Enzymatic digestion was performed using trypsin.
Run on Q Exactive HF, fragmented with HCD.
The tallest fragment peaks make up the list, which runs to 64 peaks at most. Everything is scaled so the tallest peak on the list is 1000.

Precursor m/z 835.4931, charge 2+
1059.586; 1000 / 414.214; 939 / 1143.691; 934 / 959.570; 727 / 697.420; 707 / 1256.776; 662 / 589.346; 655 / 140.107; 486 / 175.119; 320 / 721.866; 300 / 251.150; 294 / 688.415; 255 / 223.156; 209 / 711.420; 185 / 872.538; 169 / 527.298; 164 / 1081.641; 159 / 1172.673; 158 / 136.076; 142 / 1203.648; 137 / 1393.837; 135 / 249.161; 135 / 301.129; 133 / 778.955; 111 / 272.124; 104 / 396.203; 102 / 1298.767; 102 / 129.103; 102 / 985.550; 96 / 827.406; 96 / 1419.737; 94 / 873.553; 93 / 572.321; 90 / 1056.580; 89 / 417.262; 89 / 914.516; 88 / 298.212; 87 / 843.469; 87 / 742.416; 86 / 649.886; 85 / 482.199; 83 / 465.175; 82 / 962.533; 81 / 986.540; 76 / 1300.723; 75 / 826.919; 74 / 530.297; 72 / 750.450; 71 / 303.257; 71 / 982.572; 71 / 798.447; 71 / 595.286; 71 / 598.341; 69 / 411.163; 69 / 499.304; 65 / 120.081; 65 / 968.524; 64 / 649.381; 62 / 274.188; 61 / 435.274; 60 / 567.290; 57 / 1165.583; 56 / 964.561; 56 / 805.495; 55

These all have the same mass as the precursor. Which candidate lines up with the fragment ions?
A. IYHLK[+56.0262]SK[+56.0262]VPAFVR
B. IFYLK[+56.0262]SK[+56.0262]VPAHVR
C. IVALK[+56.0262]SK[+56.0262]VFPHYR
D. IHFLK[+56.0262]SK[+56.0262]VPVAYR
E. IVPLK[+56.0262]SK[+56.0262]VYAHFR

A

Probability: 0.90
Annotation:
- imm. F, 120.081
- imm. Y, 136.076
- y1, 175.119
- HL-28 internal, 223.156
- a2, 249.161
- HL internal, 251.150
- y2, 274.188
- LK[+56.0262] internal, 298.212
- YH internal, 301.129
- b3-18, 396.203
- b3, 414.214
- HLK[+56.0262] internal, 435.274
- a4, 499.304
- b4, 527.298
- y5-17, 572.321
- y5, 589.346
- y6, 688.415
- y11^2, 697.420
- b5, 711.420
- y12^2, 778.955
- b6, 798.447
- y7, 872.538
- y8, 959.570
- b7-18, 964.561
- b7, 982.572
- b8, 1081.641
- y9, 1143.691
- y10, 1256.776
- y11, 1393.837